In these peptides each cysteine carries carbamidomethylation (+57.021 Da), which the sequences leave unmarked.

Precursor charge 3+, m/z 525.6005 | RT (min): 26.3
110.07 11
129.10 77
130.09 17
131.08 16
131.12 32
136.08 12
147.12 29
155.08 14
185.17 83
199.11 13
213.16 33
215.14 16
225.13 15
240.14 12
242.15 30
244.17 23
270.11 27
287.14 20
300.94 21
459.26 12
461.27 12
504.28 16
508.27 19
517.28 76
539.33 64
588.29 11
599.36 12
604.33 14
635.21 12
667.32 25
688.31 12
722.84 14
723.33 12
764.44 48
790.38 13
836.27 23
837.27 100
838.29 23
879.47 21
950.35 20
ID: LQSADNDNLEEAKK (90%)
Modifications: none
Chemical formula: C64H107N19O27
Precursor mass error: +13.5 ppm
Intensity explained: 22%
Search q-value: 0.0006
Species: Carnobacterium maltaromaticum
Stretches of unproven order: L1-Q2, S3-A4, D5-L9, E10-K13
Fragment ions: 129.10 is y1-H2O, 242.15 is b2, 147.12 is y1, 667.32 is y12 2+, 130.09 is y1-NH3, 225.13 is b2-NH3, 604.33 is y5, 722.84 is y13-NH3 2+, 588.29 is y10 2+

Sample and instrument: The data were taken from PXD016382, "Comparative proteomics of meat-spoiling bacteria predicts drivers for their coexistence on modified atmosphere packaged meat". Sample details: material: bacterial cells; medium: meat simulation medium; time: exponential growth phase. The proteins were cleaved with trypsin. The fragmentation method was HCD, and the measurements were made on Q Exactive HF-X.